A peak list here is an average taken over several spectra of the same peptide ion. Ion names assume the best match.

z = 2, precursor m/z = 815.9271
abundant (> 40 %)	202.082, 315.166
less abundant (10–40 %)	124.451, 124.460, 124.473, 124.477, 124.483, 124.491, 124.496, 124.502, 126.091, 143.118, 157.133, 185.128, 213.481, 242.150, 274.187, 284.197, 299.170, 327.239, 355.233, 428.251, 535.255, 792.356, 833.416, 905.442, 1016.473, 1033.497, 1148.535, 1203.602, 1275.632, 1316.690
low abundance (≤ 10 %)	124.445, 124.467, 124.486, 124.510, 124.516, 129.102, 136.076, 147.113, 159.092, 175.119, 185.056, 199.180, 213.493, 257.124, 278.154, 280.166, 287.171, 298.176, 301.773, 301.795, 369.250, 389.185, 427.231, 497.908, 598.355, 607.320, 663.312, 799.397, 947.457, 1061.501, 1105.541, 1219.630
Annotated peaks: b2 (202.08) | b3 (315.17) | y9 (1203.60) | y7 (905.44) | y8 (1033.50) | y6 (792.36) | y8-NH3 (1016.47) | immonium K(ac)-NH3 (126.09) | y10 (1316.69) | immonium K(ac) (143.12) | y4 (535.26) | b4 (428.25) | y5 (663.31) | a3 (287.17) | y1 (147.11) | y2 (278.15) | b2-NH3 (185.06) | y1-H2O (129.10) | y3-NH3 (389.19) | b5 (598.36)
Sequence: SNIIK(ac)QLEQEQMK, 0.99
Mods: acetylation on K5
Chemical formula: C69H119N19O24S
Bonds covered: 10 of 12

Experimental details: Sample source (organism): Escherichia coli. Fragmentation = HCD.